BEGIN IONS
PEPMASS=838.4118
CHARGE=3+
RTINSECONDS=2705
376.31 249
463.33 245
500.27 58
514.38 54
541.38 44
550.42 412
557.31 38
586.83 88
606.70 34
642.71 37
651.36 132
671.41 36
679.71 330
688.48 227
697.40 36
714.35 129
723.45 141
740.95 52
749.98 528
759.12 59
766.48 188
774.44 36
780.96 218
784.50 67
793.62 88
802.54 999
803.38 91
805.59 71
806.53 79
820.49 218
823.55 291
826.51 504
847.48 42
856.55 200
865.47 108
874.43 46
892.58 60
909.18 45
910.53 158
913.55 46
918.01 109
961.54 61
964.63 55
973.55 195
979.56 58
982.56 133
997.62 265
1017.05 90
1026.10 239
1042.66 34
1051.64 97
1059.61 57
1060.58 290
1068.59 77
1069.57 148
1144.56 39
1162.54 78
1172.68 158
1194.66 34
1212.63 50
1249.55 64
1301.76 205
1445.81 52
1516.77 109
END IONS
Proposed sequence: [TMT6plex]-GNSSLNPC[Carbamidomethyl]LEGSASSGSESSK[TMT6plex] (confidence 99%)
Modifications: a TMT 6/10/11-plex tag on the N-terminus, carbamidomethylation on C8 and a TMT 6/10/11-plex tag on K21; Chemical formula: C95[13C]8H171N27[15N]2O41S; Error: +0.7 ppm; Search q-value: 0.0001; Protein: Methylenetetrahydrofolate reductase (NADPH) (MTHFR, P42898); Protein positions: 7-27; Observed mass: 2512.214 Da
Ions assigned: y1 (376.31), y2 (463.33), y3 (550.42), b4-H2O (557.31), b10++ (651.36), b11++ or y4 (679.71), b5 (688.48), b12-H2O++ (714.35), b12++ (723.45), b13-H2O++ (749.98), b13++ (759.12), y5 (766.48), b6-H2O (784.50), b14-H2O++ (793.62), b6 or b14++ (802.54), y6-H2O (805.59), y6-NH3 (806.53), y6 (823.55), y15-H2O++ (847.48), y15++ (856.55), b16-H2O++ (865.47), b16++ (874.43), y7-H2O (892.58), b17-H2O++ (909.18), y7 (910.53), y16++ (913.55), b17++ (918.01), b18-H2O++ (973.55), y8-H2O (979.56), b18++ (982.56), y8 (997.62), b19-H2O++ (1017.05), b19++ (1026.10), b8-NH3 (1042.66), y9-NH3 (1051.64), b8 (1059.61), b20-H2O++ (1060.58), y9 (1068.59), b20++ (1069.57), b9 (1172.68), y11-H2O (1194.66), y11 (1212.63), b10 (1301.76), b12 (1445.81), b13 (1516.77)

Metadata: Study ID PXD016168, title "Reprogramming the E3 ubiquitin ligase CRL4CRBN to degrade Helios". The sample was sourced from Homo sapiens. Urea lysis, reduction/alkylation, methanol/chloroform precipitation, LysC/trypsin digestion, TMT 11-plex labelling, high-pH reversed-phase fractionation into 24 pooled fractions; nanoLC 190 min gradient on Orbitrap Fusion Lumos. The sample: run type: fraction series; strain: Jurkat; material: cells; health: T-cell acute lymphoblastic leukemia cell line; time: 4 hours; tmt channels: vehicle (DMSO) x3, ALV1 1 µM, ALV2 1 µM; fraction: 17. Proteolysis was carried out with trypsin. Data were collected with CID fragmentation on Orbitrap Fusion Lumos. Fragment masses are of low resolution, good to about 0.5 m/z.